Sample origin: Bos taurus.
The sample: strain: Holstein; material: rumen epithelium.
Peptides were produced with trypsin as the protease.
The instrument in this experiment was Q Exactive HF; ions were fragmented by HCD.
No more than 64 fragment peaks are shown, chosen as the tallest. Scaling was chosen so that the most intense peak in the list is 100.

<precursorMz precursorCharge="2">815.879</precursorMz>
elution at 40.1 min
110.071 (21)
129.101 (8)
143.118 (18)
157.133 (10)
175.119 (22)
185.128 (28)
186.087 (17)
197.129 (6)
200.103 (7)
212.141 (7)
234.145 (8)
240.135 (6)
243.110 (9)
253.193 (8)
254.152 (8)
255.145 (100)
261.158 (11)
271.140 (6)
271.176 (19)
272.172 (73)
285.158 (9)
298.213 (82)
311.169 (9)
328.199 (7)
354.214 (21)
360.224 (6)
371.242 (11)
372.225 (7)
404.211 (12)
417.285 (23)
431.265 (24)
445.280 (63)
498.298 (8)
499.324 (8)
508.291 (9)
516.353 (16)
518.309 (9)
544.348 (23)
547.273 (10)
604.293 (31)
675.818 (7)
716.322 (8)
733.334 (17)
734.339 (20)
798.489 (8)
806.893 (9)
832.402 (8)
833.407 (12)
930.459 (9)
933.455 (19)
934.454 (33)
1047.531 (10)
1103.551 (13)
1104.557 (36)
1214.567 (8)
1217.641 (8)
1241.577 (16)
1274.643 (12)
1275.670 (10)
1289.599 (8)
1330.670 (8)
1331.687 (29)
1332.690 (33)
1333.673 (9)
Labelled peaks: y(13)++ = 716.322; b(3) = 200.103; b(4) = 271.140; b(13) = 1241.577; immonium H = 110.071
Best match: AGAAASESLFISNHAY + a sodium ion in place of a proton (+21.982 Da) (site open) (0.30)